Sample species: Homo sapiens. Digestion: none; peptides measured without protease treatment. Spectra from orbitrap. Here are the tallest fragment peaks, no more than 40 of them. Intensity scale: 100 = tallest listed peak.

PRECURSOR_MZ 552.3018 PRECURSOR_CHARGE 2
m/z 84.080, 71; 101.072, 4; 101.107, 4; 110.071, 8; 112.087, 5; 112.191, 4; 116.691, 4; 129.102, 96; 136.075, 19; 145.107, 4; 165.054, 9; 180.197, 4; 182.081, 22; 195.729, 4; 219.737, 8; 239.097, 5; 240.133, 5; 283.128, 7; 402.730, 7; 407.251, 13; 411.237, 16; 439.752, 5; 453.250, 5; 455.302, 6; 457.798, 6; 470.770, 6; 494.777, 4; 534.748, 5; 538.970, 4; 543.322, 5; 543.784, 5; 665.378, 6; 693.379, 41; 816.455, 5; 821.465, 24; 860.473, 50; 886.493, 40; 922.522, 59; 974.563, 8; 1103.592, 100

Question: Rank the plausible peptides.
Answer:
  RIHTGQKTY, 95%

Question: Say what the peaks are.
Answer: 84.080: immonium K-NH3; 101.072: immonium Q; 101.107: immonium K; 110.071: immonium H; 112.087: immonium R-NH3; 136.075: immonium Y; 182.081: y1; 283.128: y2; 402.730: b7-NH3++; 407.251: b3; 411.237: b7++; 453.250: b8-NH3++; 543.784: parent-NH3++; 693.379: b6; 821.465: b7; 922.522: b8; 1103.592: parent

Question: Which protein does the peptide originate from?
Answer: Zinc finger protein 616 (ZNF616, Q08AN1), residues 429 to 437.

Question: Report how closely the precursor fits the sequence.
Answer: Computed m/z 552.3014, giving +0.6 ppm error.

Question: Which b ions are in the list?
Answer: b3, b6, b7 and b8.

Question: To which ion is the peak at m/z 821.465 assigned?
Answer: That's b7 at m/z 821.465, in other words the first 7 residues (RIHTGQK), charge 1+.